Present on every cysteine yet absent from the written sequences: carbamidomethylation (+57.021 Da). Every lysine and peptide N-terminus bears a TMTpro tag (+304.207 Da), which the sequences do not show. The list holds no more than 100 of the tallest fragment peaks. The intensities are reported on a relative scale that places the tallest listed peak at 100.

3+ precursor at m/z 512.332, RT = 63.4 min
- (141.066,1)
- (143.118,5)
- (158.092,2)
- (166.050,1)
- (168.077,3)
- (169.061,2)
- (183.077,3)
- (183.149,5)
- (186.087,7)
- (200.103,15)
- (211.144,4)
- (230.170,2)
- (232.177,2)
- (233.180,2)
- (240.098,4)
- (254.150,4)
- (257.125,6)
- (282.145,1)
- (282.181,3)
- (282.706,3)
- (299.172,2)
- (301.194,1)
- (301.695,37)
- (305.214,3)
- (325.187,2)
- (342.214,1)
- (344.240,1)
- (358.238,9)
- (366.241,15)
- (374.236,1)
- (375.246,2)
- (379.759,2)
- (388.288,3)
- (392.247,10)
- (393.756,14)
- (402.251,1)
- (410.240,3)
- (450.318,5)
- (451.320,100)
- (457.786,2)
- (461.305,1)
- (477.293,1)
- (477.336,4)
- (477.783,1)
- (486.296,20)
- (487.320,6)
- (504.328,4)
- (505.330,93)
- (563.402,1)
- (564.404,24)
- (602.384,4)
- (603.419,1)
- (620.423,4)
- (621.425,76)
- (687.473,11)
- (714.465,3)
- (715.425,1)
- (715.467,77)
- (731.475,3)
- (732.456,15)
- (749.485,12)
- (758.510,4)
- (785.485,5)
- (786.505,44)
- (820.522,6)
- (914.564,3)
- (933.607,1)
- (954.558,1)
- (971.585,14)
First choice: SLPLAQGIK [0.99]
Formula: C58[13C]14H125N13[15N]4O18
Monoisotopic mass: 1533.9740 Da
Species: Mus musculus
Measured neutral mass: 1533.974 Da
Specificity: one end was not made by the enzyme
Residues whose order the peaks leave open: none
Annotated peaks:
internal QG-CO: 158.092
internal LP-CO: 183.149
internal QG: 186.087
internal AQ: 200.103
internal LP: 211.144
internal AQG: 257.125
internal PLA: 282.181
y2++: 282.706
internal QGI: 299.172
whole tag: 305.214
y4++: 375.246
b1: 392.247
y5-NH3++: 402.251
internal PLAQ: 410.240
y1: 451.320
a2: 477.336
b2-H2O: 487.320
b2: 505.330
y2: 564.404
b3: 602.384
y3-H2O: 603.419
y3: 621.425
a4: 687.473
b4: 715.467
y4-H2O: 731.475
y4-NH3: 732.456
y4: 749.485
a5: 758.510
b5: 786.505
y5: 820.522
b6: 914.564
y6: 933.607
b7-NH3: 954.558
b7: 971.585

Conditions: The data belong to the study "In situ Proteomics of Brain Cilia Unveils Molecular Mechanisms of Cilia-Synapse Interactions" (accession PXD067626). Taxon: Mus musculus. Sample details: extract: streptavidin-enriched biotinylated proteins; fraction: fraction 10. Proteolysis: trypsin. These are HCD spectra.